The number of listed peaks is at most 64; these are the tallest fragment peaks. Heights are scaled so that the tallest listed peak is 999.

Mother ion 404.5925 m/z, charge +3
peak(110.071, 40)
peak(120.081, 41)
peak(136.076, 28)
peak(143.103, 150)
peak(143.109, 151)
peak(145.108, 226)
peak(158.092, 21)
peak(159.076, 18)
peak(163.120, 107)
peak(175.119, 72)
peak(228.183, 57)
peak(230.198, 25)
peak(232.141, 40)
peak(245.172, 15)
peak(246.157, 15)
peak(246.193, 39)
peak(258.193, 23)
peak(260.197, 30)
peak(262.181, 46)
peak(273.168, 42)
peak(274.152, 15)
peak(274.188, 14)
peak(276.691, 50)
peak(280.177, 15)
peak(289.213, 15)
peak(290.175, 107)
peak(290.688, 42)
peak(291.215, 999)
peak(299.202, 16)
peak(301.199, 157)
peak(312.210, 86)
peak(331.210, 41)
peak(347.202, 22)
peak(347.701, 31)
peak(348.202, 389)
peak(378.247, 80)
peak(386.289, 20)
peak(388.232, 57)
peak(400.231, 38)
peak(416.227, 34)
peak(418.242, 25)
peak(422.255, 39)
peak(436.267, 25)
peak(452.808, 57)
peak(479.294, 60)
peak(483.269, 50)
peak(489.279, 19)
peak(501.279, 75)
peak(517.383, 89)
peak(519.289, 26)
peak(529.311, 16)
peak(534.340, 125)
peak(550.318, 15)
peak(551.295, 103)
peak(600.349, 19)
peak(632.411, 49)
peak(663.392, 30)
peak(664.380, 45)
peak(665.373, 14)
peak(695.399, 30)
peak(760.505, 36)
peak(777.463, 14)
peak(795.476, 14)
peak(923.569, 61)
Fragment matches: {"y1": 291.215, "y3": 517.383, "b2": 301.199, "b3": 388.232, "b6": 695.399, "b6^2": 348.202, "y1-NH3": 274.188, "y2-H2O": 386.289, "imm H": 110.071, "cleaved tag": 145.108}
Ranking:
1. (itraq4)-GVSHAVLLK(itraq4), 60%
Measured neutral mass: 1210.756 Da

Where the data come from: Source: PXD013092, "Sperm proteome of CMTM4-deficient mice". Species sampled: Mus musculus. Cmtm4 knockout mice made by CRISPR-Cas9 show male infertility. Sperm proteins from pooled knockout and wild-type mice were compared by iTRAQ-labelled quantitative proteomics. Digest: trypsin. Source instrument: Q Exactive.